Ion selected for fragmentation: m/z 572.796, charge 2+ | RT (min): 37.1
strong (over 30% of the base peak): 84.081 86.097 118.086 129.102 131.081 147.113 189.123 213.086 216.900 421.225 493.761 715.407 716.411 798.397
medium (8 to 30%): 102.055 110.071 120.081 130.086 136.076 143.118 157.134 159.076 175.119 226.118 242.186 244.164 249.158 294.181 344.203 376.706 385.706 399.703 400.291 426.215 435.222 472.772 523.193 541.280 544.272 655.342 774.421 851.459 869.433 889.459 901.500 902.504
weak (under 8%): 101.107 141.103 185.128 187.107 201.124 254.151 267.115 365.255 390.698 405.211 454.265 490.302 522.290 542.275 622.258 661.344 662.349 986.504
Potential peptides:
- SAPDLKESGAAV [good]
Molecular formula: C48H81N13O19
Monoisotopic mass: 1143.5772 Da
Explained intensity: 32%
Bonds covered: 6 of 11
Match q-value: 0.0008
Peak identities:
84.081: Imm-K-NH3
493.761: y10 2+
86.097: Imm-L/I
131.081: a2
189.123: y2
118.086: y1
159.076: b2
774.421: y8
889.459: y9
102.055: Imm-E
454.265: PDLK internal
986.504: y10
101.107: Imm-K
661.344: y7

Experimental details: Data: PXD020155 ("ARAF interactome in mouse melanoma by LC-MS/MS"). The sample comes from Mus musculus. The sample: strain: NRAS-mutated mouse melanoma cells; material: cultured melanoma cells; medium: HAM F-12 with 10% fetal bovine serum; extract: anti-ARAF immunoprecipitation, on-bead tryptic digest. Protease: trypsin. Acquisition details: instrument Q Exactive HF-X, fragmentation HCD.